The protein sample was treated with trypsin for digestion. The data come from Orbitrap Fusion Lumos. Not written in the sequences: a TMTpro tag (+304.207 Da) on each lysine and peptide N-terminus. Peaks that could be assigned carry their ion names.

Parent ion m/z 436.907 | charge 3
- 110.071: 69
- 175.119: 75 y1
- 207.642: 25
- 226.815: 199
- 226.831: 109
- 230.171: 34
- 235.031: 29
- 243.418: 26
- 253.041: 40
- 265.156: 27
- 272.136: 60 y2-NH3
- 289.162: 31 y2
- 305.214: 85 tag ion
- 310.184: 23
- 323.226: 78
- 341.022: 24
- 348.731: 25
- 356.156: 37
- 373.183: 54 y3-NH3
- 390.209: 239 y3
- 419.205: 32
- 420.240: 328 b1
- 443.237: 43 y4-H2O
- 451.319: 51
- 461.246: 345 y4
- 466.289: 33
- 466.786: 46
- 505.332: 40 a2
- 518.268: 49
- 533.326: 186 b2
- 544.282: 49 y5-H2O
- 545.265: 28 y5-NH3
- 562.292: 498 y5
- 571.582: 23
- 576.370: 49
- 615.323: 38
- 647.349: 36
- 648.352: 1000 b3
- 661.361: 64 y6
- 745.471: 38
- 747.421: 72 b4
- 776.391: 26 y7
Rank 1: DLDVTATNR
Posterior probability: 99%
Mods: only the fixed ones
Chemical formula: C48[13C]7H94N14[15N]2O20
Calculated mass: 1307.7006 Da
Matched intensity: 74%
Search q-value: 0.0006
Neutral mass: 1307.699 Da